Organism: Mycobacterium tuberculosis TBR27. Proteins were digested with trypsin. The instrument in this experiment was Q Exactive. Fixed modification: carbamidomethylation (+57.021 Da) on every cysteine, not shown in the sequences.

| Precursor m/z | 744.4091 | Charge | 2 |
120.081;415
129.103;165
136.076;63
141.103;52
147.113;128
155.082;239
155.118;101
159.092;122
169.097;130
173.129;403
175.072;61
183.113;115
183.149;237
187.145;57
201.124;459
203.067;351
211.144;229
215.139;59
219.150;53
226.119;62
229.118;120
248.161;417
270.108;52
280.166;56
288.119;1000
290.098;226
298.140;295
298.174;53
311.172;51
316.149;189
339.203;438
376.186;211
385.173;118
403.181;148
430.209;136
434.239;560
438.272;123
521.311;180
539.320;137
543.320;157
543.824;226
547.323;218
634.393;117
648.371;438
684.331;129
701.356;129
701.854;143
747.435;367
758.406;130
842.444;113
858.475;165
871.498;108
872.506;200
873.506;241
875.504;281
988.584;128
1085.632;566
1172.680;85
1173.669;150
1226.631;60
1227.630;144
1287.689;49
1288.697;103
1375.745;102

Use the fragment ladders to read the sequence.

At charge 2+, a precursor m/z of 744.4091 gives a neutral mass of 1486.804 Da.

y ladder (C-terminus first), start = water + proton (19.018):
y1 147.113: +128.095 = K
y2 248.161: +101.048 = T
y3 434.239: +186.078 = W
y4 547.323: +113.084 = L/I
y5 648.371: +101.048 = T
y6 747.435: +99.064 = V
y7 875.504: +128.069 = Q
y8 988.584: +113.080 = L/I
y9 1085.632: +97.048 = P
y10 1172.680: +87.048 = S
y11 1287.689: +115.009 = D
Gap between the last y ion and the whole peptide (MH+): 200.12 = possibly L/I + S, or T + V

b ladder, read from the N-terminal end, beginning with a proton (1.007):
b2 201.124: +200.117 = possibly L/I + S, or T + V
b3 316.149: +115.025 = D
b4 403.181: +87.032 = S

Reading, N- to C-terminus: [200.117 Da]DSPLQVTLWTK (unresolved stretches are given as masses). Any L could be I.

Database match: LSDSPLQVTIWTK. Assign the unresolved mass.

LS weighs 200.116, for the gap of 200.117.
Peptide mass: 1486.803 Da (calculated).

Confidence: 99%
Annotated peaks:
147.113 y1
248.161 y2
434.239 y3
547.323 y4
648.371 y5
747.435 y6
875.504 y7
988.584 y8
1085.632 y9
543.320 y9²⁺
1172.680 y10
1287.689 y11
201.124 b2
316.149 b3
403.181 b4
129.103 y1-H2O
858.475 y7-NH3
183.113 b2-H2O
298.140 b3-H2O
385.173 b4-H2O
173.129 a2
175.072 internal SD-CO
183.149 internal PL-CO
187.145 internal TI-CO
203.067 internal SD
211.144 internal PL
215.139 internal TI
280.166 internal SPL-H2O
290.098 internal SDS
298.174 internal SPL
339.203 internal PLQ
438.272 internal PLQV
539.320 internal PLQVT
159.092 immonium W